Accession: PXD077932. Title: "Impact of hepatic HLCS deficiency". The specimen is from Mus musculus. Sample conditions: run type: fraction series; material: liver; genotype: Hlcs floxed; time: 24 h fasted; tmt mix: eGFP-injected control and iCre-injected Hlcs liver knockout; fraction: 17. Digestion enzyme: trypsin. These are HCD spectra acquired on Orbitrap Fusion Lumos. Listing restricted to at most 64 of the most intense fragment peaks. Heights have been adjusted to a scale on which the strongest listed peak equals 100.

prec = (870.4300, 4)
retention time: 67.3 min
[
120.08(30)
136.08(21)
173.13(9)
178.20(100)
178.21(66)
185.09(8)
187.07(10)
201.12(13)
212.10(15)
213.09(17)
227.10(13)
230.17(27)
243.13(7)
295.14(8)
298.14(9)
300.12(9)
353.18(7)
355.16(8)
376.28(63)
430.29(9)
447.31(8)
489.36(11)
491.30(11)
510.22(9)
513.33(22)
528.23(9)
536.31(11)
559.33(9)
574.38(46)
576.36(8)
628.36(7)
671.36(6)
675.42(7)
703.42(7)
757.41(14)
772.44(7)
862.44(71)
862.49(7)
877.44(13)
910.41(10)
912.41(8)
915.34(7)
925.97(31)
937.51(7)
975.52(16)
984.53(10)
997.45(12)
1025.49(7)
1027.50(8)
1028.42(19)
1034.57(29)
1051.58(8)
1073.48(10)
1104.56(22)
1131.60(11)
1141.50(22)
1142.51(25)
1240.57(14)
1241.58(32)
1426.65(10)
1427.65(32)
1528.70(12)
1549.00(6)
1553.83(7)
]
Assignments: 376.28 is y1, 513.33 is y2, 628.36 is y3, 757.41 is y4, 984.53 is y6, 1131.60 is y7, 430.29 is b2, 559.33 is b3, 862.44 is b6, 975.52 is b7, 1104.56 is b8, 671.36 is y9-H2O++, 300.12 is int. PDS, 528.23 is int. PDSID, 120.08 is imm F, 230.17 is tag ion
Ranking: {"[+229.1629]-SIETSDLETPDSIDINC[+57.0215]EVFNIEDHK[+229.1629]": "highly likely, 90%"}
PTMs: a TMT 6/10/11-plex tag on the N-terminus, carbamidomethylation on C17 and a TMT 6/10/11-plex tag on K26 | Molecular formula: C143[13C]8H238N34[15N]2O55S | Taxon: Mus musculus | Neutral mass: 3477.691 Da | Specificity: one end was not made by the enzyme